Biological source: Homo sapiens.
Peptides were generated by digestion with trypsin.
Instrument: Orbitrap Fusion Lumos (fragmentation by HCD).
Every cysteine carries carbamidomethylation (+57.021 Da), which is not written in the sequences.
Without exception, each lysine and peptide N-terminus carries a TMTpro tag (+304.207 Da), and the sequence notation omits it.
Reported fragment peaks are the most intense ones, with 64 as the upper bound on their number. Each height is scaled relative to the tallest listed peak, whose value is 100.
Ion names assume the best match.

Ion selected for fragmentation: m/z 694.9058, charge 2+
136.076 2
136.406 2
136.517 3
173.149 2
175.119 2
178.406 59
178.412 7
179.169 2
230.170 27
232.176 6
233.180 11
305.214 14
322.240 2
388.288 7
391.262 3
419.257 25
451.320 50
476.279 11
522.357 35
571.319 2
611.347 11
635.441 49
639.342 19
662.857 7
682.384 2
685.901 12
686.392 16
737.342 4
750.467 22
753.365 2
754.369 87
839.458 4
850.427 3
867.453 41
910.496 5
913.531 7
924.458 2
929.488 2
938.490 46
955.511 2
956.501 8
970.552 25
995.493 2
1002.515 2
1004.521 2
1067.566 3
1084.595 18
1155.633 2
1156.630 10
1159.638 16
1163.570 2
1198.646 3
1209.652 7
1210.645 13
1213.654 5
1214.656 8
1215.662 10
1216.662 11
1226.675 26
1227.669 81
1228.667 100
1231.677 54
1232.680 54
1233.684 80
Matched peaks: 136.076 -> imm. Y | 305.214 -> whole tag | 391.262 -> a1+ | 419.257 -> b1+ | 451.320 -> y1+ | 476.279 -> b2+ | 522.357 -> y2+ | 611.347 -> a3+ | 635.441 -> y3+ | 639.342 -> b3+ | 685.901 -> precursor-H2O++ | 686.392 -> precursor-NH3++ | 737.342 -> b4-NH3+ | 750.467 -> y4+ | 754.369 -> b4+ | 839.458 -> a5+ | 850.427 -> b5-NH3+ | 867.453 -> b5+ | 910.496 -> a6+ | 913.531 -> y5+ | 938.490 -> b6+ | 970.552 -> y6+
Top hit: NGYDLAK [high]
Monoisotopic mass: 1387.7957 Da
Error: +1.0 ppm
Explained intensity: 42%
Source protein: Metastasis-associated protein MTA2 (MTA2, O94776)
Location: 241-247
Observed mass: 1387.797 Da